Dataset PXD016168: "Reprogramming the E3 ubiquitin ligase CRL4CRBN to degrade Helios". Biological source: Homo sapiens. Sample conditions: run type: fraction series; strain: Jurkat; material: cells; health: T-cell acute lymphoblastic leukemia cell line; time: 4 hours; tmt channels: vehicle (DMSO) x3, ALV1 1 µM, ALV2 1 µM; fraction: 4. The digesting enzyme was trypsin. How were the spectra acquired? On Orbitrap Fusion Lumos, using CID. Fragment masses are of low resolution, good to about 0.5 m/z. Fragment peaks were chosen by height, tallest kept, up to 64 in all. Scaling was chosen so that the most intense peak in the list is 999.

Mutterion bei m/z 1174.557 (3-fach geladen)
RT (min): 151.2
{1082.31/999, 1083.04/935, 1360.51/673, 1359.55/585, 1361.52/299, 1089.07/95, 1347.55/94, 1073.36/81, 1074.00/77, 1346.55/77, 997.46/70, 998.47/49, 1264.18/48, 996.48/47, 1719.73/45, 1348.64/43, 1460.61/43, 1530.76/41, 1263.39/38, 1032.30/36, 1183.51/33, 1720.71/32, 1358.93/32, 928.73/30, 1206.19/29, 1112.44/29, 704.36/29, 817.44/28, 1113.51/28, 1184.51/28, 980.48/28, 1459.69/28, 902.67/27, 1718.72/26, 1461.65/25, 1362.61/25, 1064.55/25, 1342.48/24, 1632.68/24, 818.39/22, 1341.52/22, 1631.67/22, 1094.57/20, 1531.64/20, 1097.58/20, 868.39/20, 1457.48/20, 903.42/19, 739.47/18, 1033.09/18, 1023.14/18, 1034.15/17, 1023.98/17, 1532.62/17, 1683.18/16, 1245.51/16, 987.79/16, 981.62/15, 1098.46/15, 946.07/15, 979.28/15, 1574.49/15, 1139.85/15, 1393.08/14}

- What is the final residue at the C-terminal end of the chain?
  Lysine (K).

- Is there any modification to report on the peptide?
  Yes, the peptide carries a TMT 6/10/11-plex tag on the N-terminus and a TMT 6/10/11-plex tag on K26.

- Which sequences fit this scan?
  [+229.1629]-DEETYETFDPPLHSTAIYADEEEFSK[+229.1629], very strong

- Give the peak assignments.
  m/z 1082.31: y17++
m/z 1359.55: b9+
m/z 1073.36: y17-H2O++ or y17-NH3++
m/z 1346.55: y9+
m/z 997.46: y6+
m/z 998.47: y6+ M+1
m/z 1530.76: y11+
m/z 1183.51: y8+
m/z 1112.44: y7+
m/z 704.36: b4+
m/z 1184.51: y8+ M+1
m/z 980.48: y6-NH3+
m/z 1459.69: y10+
m/z 1718.72: y13+
m/z 1632.68: y12+ M+1
m/z 1341.52: b9-H2O+
m/z 1631.67: y12+
m/z 1094.57: y7-H2O+
m/z 1531.64: y11+ M+1
m/z 981.62: y6-NH3+ M+1

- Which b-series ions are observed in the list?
  b4 and b9.

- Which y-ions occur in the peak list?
  y6, y7, y8, y9, y10, y11, y12, y13 and y17.

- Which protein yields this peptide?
  Centromere protein U (CENPU, Q71F23), residues 64 to 89.

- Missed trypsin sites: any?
  There are none.